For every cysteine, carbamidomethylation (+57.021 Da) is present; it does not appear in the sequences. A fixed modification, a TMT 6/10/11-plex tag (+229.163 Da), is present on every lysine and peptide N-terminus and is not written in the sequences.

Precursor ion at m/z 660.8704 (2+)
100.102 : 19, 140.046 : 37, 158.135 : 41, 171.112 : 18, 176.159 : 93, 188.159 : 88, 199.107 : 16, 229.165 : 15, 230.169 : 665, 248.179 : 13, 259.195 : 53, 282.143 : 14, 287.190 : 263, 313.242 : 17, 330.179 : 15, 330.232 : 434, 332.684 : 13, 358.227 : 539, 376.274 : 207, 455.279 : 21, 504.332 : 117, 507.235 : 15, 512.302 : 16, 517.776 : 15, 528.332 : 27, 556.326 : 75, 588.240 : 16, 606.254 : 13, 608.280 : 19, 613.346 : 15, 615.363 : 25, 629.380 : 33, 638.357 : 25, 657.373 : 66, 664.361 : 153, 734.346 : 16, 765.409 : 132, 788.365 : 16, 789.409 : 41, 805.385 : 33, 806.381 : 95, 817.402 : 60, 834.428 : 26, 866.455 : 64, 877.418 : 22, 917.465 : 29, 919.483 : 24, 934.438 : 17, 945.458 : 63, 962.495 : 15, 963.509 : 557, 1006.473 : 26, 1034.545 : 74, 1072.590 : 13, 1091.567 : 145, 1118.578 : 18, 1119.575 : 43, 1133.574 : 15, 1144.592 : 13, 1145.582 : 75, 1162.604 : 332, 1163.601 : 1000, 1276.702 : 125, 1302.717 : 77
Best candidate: GAPTTCQK (0.99)
Modified residues: only the fixed ones
Molecular formula: C50[13C]8H99N13[15N]2O17S
Theoretical neutral mass: 1319.7273 Da
Precursor error: -0.8 ppm
Matched intensity: 59%
Backbone bonds with an ion: 7 of 7
From protein: Laminin subunit gamma-1 (NEMVEDRAFT_v1g119462, A7SIF3)
Protein's organism: Nematostella vectensis
Residues whose order the peaks leave open: none
Peak identities: 376.27 is y1, 504.33 is y2, 664.36 is y3, 765.41 is y4, 866.46 is y5, 963.51 is y6, 1034.55 is y7, 517.78 is y7^2, 287.19 is b1, 358.23 is b2, 455.28 is b3, 556.33 is b4, 657.37 is b5, 817.40 is b6, 945.46 is b7, 259.20 is a1, 330.23 is a2, 528.33 is a4, 629.38 is a5, 789.41 is a6, 917.47 is a7, 171.11 is PT-28 internal, 199.11 is PT internal, 588.24 is PTTCQ internal, 230.17 is intact tag

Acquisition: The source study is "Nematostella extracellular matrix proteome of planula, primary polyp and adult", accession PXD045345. The sample was taken from Nematostella vectensis. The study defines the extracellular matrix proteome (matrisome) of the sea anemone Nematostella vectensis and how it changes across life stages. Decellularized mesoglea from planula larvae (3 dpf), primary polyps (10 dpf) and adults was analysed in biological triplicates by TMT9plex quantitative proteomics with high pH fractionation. Experimental condition: material: decellularized mesoglea (extracellular matrix). The protease here was trypsin. Recorded on Q Exactive.